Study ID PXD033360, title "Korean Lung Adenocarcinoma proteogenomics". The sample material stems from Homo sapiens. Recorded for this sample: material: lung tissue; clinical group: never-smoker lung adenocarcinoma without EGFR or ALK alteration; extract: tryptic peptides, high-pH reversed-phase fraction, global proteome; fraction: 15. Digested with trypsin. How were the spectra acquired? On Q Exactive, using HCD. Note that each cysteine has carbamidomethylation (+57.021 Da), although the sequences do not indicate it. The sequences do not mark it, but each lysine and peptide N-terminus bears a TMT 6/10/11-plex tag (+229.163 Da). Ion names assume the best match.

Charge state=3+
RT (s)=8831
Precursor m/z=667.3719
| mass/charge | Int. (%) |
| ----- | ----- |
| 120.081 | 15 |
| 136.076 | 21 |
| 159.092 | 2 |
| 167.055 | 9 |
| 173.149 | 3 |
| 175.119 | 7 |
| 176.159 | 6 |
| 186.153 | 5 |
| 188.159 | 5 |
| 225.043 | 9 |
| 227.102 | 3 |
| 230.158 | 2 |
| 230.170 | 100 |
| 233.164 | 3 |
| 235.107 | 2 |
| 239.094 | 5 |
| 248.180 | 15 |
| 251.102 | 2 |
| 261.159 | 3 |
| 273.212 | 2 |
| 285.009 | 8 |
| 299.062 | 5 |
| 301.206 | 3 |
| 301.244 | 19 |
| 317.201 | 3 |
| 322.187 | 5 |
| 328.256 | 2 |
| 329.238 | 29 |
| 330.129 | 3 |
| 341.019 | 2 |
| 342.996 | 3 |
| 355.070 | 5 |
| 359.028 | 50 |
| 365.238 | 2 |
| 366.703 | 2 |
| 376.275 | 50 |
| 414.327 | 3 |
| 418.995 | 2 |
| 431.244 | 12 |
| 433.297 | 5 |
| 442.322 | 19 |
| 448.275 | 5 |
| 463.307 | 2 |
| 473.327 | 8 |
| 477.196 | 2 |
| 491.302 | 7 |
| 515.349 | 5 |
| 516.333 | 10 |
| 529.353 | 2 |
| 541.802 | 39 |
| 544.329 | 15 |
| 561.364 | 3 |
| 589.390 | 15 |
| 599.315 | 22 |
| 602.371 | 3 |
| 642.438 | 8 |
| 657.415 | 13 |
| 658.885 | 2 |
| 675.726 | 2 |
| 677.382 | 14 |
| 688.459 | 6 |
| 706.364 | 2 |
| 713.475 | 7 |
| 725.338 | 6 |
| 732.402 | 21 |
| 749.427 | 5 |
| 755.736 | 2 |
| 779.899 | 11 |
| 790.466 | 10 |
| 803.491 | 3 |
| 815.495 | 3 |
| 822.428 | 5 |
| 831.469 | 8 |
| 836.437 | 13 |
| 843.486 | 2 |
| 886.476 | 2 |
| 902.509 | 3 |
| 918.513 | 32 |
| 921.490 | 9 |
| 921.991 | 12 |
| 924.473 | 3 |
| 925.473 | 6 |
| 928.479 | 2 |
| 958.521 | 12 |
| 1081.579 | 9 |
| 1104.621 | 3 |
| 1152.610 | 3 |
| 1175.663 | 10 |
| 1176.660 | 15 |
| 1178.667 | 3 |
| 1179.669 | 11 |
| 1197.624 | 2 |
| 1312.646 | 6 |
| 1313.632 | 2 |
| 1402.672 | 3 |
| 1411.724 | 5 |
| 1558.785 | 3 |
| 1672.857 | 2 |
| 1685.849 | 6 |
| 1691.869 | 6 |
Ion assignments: 376.275 is y1 | 749.427 is y4 | 541.802 is y7++ | 1197.624 is y8 | 599.315 is y8++ | 1312.646 is y9 | 1411.724 is y10 | 706.364 is y10++ | 1558.785 is y11 | 779.899 is y11++ | 836.437 is y12++ | 329.238 is b1 | 442.322 is b2 | 589.390 is b3 | 688.459 is b4 | 803.491 is b5 | 918.513 is b6 | 1081.579 is b7 | 1152.610 is b8 | 515.349 is y2-NH3 | 732.402 is y4-NH3 | 366.703 is y4-NH3++ | 831.469 is y5-NH3 | 902.509 is y6-NH3 | 301.244 is a1 | 414.327 is a2 | 233.164 is internal-IF-CO | 235.107 is internal-YA | 261.159 is internal-IF | 330.129 is internal-VDD | 477.196 is internal-FVDD | 120.081 is immonium F | 136.076 is immonium Y | 230.170 is whole tag
Call: VIFVDDYAVGCRK
Reliability: 0.99
Intensity explained: 54% | From protein: Dual E2 ubiquitin-conjugating enzyme/E3 ubiquitin-protein ligase BIRC6 (BIRC6, Q9NR09) | Position in protein: 126-138 | Taxon: Homo sapiens